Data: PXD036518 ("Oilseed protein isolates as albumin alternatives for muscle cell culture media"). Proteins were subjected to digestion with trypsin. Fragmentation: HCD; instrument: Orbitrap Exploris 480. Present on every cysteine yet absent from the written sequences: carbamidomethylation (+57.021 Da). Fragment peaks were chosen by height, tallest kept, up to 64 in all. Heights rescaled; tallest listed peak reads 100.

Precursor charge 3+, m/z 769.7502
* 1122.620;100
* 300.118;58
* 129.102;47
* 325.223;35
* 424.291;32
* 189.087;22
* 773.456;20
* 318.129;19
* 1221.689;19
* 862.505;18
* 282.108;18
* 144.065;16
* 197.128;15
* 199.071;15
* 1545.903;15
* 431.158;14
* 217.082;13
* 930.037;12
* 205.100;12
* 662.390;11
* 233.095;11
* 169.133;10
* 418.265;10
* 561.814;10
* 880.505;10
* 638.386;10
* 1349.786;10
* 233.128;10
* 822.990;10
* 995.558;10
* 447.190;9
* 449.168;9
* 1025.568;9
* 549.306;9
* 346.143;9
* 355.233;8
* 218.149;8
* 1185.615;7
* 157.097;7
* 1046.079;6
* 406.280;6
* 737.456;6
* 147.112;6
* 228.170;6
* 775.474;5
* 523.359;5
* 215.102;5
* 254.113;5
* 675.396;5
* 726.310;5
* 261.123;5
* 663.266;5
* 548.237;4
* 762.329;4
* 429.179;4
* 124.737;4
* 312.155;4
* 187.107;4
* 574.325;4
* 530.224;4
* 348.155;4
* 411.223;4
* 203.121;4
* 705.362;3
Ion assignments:
147.112 y1
218.149 y2
418.265 y4
549.306 y5
662.390 y6
775.474 y7
862.505 y8
1025.568 y9
1122.620 y10
561.814 y10^2+
1221.689 y11
1349.786 y12
675.396 y12^2+
1545.903 y14
773.456 y14^2+
822.990 y15^2+
880.505 y16^2+
930.037 y17^2+
995.558 y18^2+
1046.079 y19^2+
217.082 b2
318.129 b3
449.168 b4
548.237 b5
663.266 b6
762.329 b7
1185.615 b11
129.102 y1-H2O
199.071 b2-H2O
300.118 b3-H2O
431.158 b4-H2O
530.224 b5-H2O
189.087 a2
169.133 internal-VP-CO
187.107 internal-VD-CO
197.128 internal-VP
205.100 internal-TM-CO
215.102 internal-VD
228.170 internal-VK
233.095 internal-TM
233.128 internal-PY-CO
261.123 internal-PY
312.155 internal-DVP
325.223 internal-PVK
346.143 internal-MVD
348.155 internal-PYS
411.223 internal-VDVP
424.291 internal-VPVK
447.190 internal-TMVD
574.325 internal-PYSIL
705.362 internal-PYSILM
Proposed peptide: DTTMVDVPVKVPYSILMSLAK
Conf.: 99%
Modified residues: none; Calculated monoisotopic mass: 2306.2266 Da; Mass error: +0.9 ppm; Explained intensity: 88%; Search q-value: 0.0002; Protein: Seed maturation protein PM22 (PM22, Q9XER5)